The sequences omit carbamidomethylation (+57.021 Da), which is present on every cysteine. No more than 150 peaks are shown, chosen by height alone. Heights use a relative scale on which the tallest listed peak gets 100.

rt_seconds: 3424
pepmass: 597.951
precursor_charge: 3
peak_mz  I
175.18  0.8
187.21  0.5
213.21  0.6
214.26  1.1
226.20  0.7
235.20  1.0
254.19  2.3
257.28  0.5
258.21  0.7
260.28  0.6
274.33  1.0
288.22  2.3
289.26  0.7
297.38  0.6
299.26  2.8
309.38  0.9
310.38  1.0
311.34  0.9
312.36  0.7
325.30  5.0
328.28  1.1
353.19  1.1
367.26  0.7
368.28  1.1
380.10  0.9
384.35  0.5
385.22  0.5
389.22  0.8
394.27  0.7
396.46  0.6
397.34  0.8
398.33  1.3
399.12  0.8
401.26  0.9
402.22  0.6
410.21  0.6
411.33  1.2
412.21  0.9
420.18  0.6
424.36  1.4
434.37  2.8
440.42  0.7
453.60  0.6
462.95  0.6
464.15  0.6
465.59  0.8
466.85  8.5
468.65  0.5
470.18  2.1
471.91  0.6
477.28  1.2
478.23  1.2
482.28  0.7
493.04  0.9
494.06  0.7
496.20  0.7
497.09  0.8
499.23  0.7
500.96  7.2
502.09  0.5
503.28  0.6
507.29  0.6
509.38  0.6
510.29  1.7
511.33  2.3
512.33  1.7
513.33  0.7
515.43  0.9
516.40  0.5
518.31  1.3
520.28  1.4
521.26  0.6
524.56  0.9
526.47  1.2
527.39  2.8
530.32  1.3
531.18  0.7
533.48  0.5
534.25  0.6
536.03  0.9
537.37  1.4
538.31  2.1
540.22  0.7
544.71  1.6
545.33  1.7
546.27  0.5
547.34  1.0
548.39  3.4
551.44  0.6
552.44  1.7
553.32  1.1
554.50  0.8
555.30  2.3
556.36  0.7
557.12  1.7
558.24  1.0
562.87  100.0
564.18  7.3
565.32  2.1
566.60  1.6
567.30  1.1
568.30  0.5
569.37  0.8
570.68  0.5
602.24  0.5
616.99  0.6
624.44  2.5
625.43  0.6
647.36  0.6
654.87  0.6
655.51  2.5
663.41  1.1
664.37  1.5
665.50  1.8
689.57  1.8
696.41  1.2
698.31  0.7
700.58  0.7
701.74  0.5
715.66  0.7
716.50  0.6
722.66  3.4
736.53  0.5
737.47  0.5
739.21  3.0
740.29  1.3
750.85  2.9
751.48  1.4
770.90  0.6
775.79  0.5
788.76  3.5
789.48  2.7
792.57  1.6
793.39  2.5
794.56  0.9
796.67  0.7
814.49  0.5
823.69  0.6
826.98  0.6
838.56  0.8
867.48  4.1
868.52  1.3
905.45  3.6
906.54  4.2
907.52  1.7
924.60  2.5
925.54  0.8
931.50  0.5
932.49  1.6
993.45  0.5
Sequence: FSGGYGLGQDLSFGVCK
Estimated confidence: 90%
Modified residues: only the fixed ones
Formula: C80H118N20O25S
Bonds covered: 5 of 16
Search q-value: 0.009
Stretches of unproven order: F1-G3, Y5-G8, D10-L11, S12-K17
Annotated peaks:
y9++	527.39
y13++	722.66
y14++	750.85
b8	739.21
b9	867.48
b9++	434.37
b11++	548.39
y7-NH3	793.39
b8 iso1	740.29
y7-NH3 iso1	794.56
b9 iso1	868.52

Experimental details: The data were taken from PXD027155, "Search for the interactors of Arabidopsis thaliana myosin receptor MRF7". Sample source (organism): Arabidopsis thaliana. Co-immunoprecipitation study to identify binding partners of the Arabidopsis myosin receptor MRF7 and of its truncated form lacking the N-terminal DUF593 domain. Seedlings stably overexpressing GFP-MRF7 or GFP-ΔMRF7 and wild-type Col-0 seedlings were subjected to GFP-Trap pull-down, and the bound proteins were analysed by LC-MS with two repeats per line. Cleavage enzyme: trypsin. Acquisition details: instrument LTQ Orbitrap Velos, fragmentation CID. Fragments were measured at unit resolution, so match them within 0.5 m/z.